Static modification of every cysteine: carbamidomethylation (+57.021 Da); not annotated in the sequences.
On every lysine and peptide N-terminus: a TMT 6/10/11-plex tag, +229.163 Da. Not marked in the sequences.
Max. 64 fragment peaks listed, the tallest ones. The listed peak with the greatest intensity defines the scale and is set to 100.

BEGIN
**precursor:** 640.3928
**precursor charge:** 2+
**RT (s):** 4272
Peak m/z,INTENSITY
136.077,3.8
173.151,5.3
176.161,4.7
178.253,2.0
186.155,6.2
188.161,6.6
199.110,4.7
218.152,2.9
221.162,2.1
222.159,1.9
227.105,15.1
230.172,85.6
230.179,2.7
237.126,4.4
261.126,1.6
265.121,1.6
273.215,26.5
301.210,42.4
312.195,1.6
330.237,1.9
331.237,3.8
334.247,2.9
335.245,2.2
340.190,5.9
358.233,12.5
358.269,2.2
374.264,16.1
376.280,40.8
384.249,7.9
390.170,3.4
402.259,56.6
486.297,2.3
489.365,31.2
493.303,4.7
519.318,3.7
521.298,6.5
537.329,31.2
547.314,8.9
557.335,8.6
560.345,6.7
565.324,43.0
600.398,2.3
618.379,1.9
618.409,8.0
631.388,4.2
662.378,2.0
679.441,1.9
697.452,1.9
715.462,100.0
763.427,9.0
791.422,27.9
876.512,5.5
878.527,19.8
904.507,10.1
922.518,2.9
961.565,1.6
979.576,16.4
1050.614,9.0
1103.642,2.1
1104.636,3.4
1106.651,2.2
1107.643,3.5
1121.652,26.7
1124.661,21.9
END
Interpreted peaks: 715.462 -> y4; 230.172 -> whole tag; 402.259 -> b2; 565.324 -> b3; 301.210 -> b1; 376.280 -> y1; 489.365 -> y2; 537.329 -> a3; 791.422 -> b5; 273.215 -> a1; 878.527 -> y5; 979.576 -> y6; 374.264 -> a2; 227.105 -> internal PE; 358.233 -> y4++; 904.507 -> b6; 763.427 -> a5; 547.314 -> b3-H2O; 618.409 -> y3; 384.249 -> b2-H2O; 340.190 -> internal PEI; 876.512 -> a6; 199.110 -> internal PE-CO; 237.126 -> internal TY-CO; 631.388 -> parent-H2O++; 136.077 -> imm Y; 390.170 -> internal YPE; 600.398 -> y3-H2O; 358.269 -> y1-H2O; 662.378 -> b4; 697.452 -> y4-H2O; 265.121 -> internal TY; 261.126 -> internal YP; 961.565 -> y6-H2O
Match: ATYPEIK (confidence 99%)
Modified residues: only the fixed ones | Molecular formula: C54[13C]8H100N10[15N]2O16 | Bonds covered: 6 of 6 | Species: Desulfitobacterium hafniense | Precursor neutral mass: 1278.771 Da | Cleavage: one end was not made by the enzyme

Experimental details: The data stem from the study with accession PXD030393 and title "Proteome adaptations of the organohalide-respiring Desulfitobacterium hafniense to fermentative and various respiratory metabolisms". Organism: Desulfitobacterium hafniense DCB-2. Conditions of this sample: strain: DCB-2; material: cells; extract: OFF-Gel peptide fraction; fraction: 07. Digestion was done with trypsin. Which instrument and fragmentation? Orbitrap Fusion Lumos and HCD.